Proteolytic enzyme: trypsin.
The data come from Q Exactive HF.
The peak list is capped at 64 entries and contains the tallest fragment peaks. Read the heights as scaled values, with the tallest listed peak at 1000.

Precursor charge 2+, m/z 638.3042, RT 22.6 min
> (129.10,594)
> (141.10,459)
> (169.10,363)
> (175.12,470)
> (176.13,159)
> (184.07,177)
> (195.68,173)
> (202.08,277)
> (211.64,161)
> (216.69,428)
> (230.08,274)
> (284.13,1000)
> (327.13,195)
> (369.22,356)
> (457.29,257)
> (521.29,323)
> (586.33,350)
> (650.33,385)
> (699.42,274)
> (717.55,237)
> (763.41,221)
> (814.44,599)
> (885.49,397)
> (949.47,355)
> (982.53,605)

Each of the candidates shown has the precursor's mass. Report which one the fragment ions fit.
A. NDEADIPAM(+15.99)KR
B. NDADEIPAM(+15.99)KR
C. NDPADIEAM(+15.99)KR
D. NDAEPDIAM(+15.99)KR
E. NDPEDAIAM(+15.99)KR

C, which is NDPADIEAM(+15.99)KR. How many b and y ions does each candidate match? 3 for A, 3 for B, 7 for C, 3 for D and 5 for E.

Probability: 99%
Peak labels: DPA internal = 284.13, y9-CH4SO = 982.53, y7-CH4SO = 814.44, y1 = 175.12, y5 = 650.33, y8 = 949.47, y5-CH4SO = 586.33, y4 = 521.29, a2 = 202.08, y6-CH4SO = 699.42, b2 = 230.08, y4-CH4SO = 457.29, y6 = 763.41, b3 = 327.13